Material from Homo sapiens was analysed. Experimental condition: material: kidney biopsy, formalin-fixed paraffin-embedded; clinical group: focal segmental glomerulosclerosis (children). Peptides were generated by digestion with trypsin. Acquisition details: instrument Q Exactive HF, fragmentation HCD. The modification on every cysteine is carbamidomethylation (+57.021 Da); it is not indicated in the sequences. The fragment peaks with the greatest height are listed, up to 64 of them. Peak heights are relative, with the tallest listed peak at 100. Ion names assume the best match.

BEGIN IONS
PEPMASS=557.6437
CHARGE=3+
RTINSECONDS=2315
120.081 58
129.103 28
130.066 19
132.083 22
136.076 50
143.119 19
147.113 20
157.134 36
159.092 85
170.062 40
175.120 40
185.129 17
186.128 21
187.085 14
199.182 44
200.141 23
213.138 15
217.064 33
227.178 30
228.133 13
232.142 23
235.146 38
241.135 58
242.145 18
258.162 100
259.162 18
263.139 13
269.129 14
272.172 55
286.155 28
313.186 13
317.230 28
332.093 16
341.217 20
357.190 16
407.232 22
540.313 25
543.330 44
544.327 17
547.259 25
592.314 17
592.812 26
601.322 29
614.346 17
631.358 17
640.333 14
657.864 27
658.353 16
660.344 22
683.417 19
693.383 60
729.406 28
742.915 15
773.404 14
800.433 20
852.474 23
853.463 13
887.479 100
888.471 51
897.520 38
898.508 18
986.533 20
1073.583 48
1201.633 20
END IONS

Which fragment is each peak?
157.13  int(AI-CO)
159.09  imm. W
175.12  y1+
185.13  int(AI)
258.16  a2+
286.16  b2+
313.19  int(AIQ)
317.23  y2+
357.19  b3+
543.33  y4+
592.31  y10-H2O++
592.81  y10-NH3++
601.32  y10++
657.86  y11++
693.38  y12++
729.41  y5+
742.92  y13++
800.43  y6+
853.46  b8-H2O+
887.48  y7+
986.53  y8+
1073.58  y9+
1201.63  y10+

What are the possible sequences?
WVAIQSVSAWPEK(+14.02)R (0.90)

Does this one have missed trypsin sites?
The peptide contains none.

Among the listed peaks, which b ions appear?
b2 and b3.

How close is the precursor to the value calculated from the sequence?
The mass error is +9.1 ppm, as the calculated m/z is 557.6386.

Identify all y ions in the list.
y1, y2, y4, y5, y6, y7, y8, y9, y10, y11, y12 and y13.